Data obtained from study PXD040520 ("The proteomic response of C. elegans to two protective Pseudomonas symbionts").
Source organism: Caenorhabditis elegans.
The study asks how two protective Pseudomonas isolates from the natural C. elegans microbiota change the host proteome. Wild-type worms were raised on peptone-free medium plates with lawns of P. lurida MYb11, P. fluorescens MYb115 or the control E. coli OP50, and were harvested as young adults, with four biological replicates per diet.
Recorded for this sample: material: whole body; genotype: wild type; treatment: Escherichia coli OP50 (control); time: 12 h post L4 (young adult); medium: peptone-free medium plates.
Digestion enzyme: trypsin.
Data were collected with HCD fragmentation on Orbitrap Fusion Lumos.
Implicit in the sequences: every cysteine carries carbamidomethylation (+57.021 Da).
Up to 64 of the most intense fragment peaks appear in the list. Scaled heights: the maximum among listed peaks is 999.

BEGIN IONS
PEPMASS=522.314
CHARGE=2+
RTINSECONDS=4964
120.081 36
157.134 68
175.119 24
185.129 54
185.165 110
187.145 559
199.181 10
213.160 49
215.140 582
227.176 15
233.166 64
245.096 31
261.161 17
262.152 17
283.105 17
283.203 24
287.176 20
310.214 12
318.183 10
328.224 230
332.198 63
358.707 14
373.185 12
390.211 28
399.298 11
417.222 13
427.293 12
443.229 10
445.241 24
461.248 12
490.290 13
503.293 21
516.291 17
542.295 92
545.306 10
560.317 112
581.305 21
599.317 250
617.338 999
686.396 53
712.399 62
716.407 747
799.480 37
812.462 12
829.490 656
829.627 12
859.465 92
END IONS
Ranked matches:
1. TLLVGGLQSR [0.99]
Modified residues: none | Elemental formula: C45H82N14O14 | Backbone bonds with an ion: 8 of 9 | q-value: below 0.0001 | From protein: Dolichyl-diphosphooligosaccharide--protein glycosyltransferase 48 kDa subunit (ostb-1, P45971) | Taxon: Caenorhabditis elegans | Observed mass: 1042.613 Da | Stretches of unproven order: T1-L2
Fragment matches:
y1: 175.12
y2: 262.15
y3: 390.21
y4: 503.29
y5: 560.32
y6: 617.34
y7: 716.41
y7 2+: 358.71
y8: 829.49
b2: 215.14
b3: 328.22
b4: 427.29
y3-NH3: 373.19
y8-NH3: 812.46
b3-H2O: 310.21
a2: 187.15
a4: 399.30
int. LV-CO: 185.17
int. LL-CO: 199.18
int. LV: 213.16
int. LL: 227.18